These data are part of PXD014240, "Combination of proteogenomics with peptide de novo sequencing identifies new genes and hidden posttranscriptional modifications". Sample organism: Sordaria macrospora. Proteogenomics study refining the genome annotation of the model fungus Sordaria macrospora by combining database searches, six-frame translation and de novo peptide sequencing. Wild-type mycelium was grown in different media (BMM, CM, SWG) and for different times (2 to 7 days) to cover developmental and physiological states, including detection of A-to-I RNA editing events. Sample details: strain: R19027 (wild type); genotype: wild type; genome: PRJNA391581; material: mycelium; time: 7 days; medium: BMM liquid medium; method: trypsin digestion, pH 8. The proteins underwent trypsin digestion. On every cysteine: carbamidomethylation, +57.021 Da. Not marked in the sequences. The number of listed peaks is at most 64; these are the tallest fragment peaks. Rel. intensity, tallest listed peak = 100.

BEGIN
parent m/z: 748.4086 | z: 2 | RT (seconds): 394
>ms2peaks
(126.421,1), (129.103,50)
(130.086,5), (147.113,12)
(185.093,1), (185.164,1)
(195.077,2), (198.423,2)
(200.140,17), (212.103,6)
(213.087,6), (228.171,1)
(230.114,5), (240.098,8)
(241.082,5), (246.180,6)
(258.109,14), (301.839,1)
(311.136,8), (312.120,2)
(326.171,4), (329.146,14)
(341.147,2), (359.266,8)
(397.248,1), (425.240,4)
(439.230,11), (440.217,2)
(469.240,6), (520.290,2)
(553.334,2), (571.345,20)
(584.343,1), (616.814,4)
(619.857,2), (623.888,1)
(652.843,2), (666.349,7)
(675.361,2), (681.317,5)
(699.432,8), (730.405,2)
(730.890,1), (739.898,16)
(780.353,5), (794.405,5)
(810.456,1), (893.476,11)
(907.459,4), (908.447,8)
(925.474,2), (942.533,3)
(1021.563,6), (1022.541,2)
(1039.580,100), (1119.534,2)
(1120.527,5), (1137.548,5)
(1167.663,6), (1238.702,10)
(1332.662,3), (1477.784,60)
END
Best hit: QEAKPNEKPDLVK
Assignment confidence: confident, 99%
PTMs: none; Formula: C65H110N18O22; Error: -1.0 ppm; Backbone bonds with an ion: 10 of 12; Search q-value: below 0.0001; Order not shown by the fragments: Q1-E2, N6-E7
Identified fragments: 147.113 [y1], 246.180 [y2], 359.266 [y3], 571.345 [y5], 699.432 [y6], 942.533 [y8], 1039.580 [y9], 520.290 [y9^2], 1167.663 [y10], 584.343 [y10^2], 1238.702 [y11], 619.857 [y11^2], 258.109 [b2], 329.146 [b3], 925.474 [b8], 1022.541 [b9], 1137.548 [b10], 675.361 [b12^2], 129.103 [y1-H2O], 130.086 [y1-NH3], 228.171 [y2-H2O], 553.334 [y5-H2O], 810.456 [y7-H2O], 1021.563 [y9-H2O], 240.098 [b2-H2O], 241.082 [b2-NH3], 311.136 [b3-H2O], 312.120 [b3-NH3], 439.230 [b4-H2O], 440.217 [b4-NH3], 780.353 [b7-NH3], 907.459 [b8-H2O], 908.447 [b8-NH3], 1119.534 [b10-H2O], 1120.527 [b10-NH3], 616.814 [b11-H2O^2], 1332.662 [b12-NH3], 666.349 [b12-H2O^2], 230.114 [a2], 739.898 [precursor-NH3^2], 185.093 [internal PD-CO], 200.140 [internal AK], 212.103 [internal PN], 213.087 [internal PD], 326.171 [internal PDL], 341.147 [internal PNE], 425.240 [internal PDLV], 469.240 [internal KPNE], 681.317 [internal PNEKPD]